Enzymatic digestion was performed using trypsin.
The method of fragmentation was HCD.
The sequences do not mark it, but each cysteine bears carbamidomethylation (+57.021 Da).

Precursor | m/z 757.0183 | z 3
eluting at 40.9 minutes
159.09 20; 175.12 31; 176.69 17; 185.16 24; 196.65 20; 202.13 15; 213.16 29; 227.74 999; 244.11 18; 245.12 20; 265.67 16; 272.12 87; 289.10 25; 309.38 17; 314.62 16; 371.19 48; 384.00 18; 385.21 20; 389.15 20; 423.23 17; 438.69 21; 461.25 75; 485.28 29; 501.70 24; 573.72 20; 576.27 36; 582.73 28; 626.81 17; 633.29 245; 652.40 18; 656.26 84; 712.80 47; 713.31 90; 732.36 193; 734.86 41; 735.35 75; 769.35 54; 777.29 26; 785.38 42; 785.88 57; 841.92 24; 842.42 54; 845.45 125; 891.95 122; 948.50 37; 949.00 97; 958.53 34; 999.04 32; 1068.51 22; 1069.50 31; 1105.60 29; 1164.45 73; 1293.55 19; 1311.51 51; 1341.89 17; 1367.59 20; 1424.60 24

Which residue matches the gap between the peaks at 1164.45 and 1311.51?
Delta = 147.06; match: phenylalanine (F) (residue mass 147.07).

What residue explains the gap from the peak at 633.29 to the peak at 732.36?
With a residue mass of 99.07, valine (V) matches the gap of 99.07.

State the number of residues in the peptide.
20 residues in total.

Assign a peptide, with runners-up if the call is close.
#1 QMEVCEVCGAFLIVGDAQSR: 0.99

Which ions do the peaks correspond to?
175.12 (y1); 461.25 (y4); 576.27 (y5); 633.29 (y6); 732.36 (y7); 845.45 (y8); 423.23 (y8^2+); 958.53 (y9); 1105.60 (y10); 389.15 (b3); 777.29 (b6); 1164.45 (b10); 1311.51 (b11); 1424.60 (b12); 245.12 (y2-17); 272.12 (int. VGD); 289.10 (int. CGA); 385.21 (int. IVGD)